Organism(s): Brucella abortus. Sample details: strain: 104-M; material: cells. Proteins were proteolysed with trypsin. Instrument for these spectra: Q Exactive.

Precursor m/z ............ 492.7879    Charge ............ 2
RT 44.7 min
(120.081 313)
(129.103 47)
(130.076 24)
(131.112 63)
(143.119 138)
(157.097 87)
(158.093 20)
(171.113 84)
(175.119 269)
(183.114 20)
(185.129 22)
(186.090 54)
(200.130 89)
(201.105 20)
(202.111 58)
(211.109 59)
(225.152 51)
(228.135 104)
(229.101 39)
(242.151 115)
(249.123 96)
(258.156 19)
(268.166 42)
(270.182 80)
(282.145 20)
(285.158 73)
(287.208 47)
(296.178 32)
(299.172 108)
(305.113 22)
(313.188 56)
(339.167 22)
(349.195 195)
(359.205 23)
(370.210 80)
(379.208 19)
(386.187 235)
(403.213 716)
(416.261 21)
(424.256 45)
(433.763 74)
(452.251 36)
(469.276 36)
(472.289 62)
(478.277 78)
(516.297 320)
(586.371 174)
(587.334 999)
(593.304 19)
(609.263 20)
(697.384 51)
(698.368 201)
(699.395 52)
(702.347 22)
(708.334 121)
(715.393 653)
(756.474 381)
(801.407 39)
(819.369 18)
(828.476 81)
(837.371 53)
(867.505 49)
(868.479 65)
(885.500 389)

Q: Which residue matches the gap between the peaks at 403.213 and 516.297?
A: The step is 113.084; leucine or isoleucine (L/I) has residue mass 113.084 and matches it.

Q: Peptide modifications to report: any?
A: No, none.

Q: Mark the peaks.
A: a2 = 129.103; GL-CO internal = 143.119; b2 = 157.097; y1-NH3 = 158.093; GL internal = 171.113; y1 = 175.119; AI internal = 185.129; PM-CO internal = 201.105; PM internal = 229.101; LQ internal = 242.151; b3 = 270.182; GLQ internal = 299.172; LQA internal = 313.188; GLQA internal = 370.210; y3-NH3 = 386.187; y3 = 403.213; b5-NH3 = 452.251; b5 = 469.276; y4 = 516.297; y5 = 587.334; y6-NH3 = 698.368; y6 = 715.393; y7 = 828.476; y8-NH3 = 868.479; y8 = 885.500

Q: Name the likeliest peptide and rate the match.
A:
1) VGLQAIPMR, very high
Likely interfering peptide: FEDDFGRV, 2+, precursor 492.73. Ions: y4 = 478.277; y5 = 593.304; y6 = 708.334; y7 = 837.371